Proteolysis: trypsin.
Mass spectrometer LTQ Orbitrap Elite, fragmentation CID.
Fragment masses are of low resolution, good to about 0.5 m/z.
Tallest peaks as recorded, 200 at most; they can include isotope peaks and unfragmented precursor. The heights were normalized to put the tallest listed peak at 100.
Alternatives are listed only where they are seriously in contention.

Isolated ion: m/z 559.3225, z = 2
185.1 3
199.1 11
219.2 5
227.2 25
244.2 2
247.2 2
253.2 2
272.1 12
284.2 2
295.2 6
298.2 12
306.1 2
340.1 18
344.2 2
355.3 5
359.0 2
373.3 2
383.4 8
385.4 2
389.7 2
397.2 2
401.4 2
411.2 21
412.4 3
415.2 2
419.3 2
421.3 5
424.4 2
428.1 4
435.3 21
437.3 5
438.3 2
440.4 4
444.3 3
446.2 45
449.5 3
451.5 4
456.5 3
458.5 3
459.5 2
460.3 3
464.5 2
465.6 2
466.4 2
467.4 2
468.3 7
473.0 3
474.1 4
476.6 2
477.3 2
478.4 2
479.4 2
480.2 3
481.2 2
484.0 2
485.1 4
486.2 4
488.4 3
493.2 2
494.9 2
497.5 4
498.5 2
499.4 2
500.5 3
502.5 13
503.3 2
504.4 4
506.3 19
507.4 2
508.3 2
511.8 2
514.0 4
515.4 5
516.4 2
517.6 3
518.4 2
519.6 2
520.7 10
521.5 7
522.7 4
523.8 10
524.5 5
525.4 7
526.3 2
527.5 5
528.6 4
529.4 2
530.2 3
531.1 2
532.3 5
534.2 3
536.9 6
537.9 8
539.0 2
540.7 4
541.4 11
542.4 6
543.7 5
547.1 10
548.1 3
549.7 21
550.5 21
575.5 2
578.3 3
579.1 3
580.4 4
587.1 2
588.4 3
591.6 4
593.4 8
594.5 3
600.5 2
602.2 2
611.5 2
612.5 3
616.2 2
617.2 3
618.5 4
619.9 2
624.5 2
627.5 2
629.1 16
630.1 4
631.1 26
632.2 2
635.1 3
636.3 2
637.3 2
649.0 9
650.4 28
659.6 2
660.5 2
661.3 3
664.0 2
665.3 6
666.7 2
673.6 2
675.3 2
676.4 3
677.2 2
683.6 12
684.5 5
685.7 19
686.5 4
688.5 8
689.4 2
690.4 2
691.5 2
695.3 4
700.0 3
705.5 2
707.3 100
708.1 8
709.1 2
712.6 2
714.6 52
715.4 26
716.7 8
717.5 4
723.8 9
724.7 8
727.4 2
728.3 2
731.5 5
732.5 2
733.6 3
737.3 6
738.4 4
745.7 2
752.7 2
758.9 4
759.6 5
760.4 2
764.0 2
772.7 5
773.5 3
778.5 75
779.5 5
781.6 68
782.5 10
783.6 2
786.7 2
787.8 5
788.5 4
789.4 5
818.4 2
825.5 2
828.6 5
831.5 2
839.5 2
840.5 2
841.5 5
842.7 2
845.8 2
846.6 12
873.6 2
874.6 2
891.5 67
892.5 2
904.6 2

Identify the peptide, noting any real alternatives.
LIIAGGSAYPR [99%]

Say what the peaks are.
a_2 at 199.1, b_2 at 227.2, y_2 at 272.1, b_3 at 340.1, b_4 at 411.2, y_3 at 435.3, y_9++ at 446.2, b_5 at 468.3, y_4 at 506.3, b_6 at 525.4, b_6 M+1 at 526.3, precursor-H2O++ at 550.5, y_5 at 593.4, b_7 at 612.5, y_6 at 650.4, b_8 at 683.6, b_8 M+1 at 684.5, y_7 at 707.3, y_8 at 778.5, y_8 M+1 at 779.5, b_9 at 846.6, y_9 at 891.5, y_9 M+1 at 892.5

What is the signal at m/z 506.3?
The peak at m/z 506.3 belongs to y_4, i.e. the last 4 residues (AYPR), charge 1+.

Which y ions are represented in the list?
y2, y3, y4, y5, y6, y7, y8 and y9.